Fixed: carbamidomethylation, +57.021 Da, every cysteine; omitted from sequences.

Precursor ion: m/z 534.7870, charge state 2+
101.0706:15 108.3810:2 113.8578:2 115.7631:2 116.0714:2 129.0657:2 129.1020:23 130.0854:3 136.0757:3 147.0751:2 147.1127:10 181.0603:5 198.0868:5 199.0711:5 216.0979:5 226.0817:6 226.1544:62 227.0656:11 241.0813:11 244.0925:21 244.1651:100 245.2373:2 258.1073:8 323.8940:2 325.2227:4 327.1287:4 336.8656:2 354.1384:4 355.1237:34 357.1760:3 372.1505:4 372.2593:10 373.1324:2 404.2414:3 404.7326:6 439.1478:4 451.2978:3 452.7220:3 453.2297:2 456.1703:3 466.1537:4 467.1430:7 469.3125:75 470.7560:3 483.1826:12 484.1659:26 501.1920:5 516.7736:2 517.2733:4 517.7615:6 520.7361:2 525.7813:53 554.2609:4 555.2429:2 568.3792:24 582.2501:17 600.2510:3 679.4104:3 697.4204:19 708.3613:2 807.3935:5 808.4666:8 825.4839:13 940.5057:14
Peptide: QDQEVPKPK
Est. probability: 99%
Calculated mass: 1067.5611 Da | Precursor mass error: -1.6 ppm | Explained intensity: 86% | Backbone bonds with an ion: 8 of 8
Ions assigned: 101.0706 a1; 129.1020 y1-H2O; 130.0854 y1-NH3; 147.1127 y1; 216.0979 a2; 226.0817 b2-H2O; 226.1544 y2-H2O; 227.0656 b2-NH3; 244.0925 b2; 244.1651 y2; 258.1073 int QE; 325.2227 int VPK; 354.1384 b3-H2O; 355.1237 b3-NH3; 357.1760 int QEV; 372.1505 b3; 372.2593 y3; 373.1324 int DQE; 404.2414 y7-H2O^2; 404.7326 y7-NH3^2; 451.2978 y4-H2O; 469.3125 y4; 470.7560 y8^2; 483.1826 b4-H2O; 484.1659 b4-NH3; 501.1920 b4; 525.7813 precursor-H2O^2; 568.3792 y5; 582.2501 b5-H2O; 679.4104 y6-H2O; 697.4204 y6; 807.3935 b7-H2O; 825.4839 y7; 940.5057 y8

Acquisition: Derived from Homo sapiens. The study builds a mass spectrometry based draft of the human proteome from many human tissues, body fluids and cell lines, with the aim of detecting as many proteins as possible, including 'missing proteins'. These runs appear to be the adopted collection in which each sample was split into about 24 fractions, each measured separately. Fragmentation method: HCD.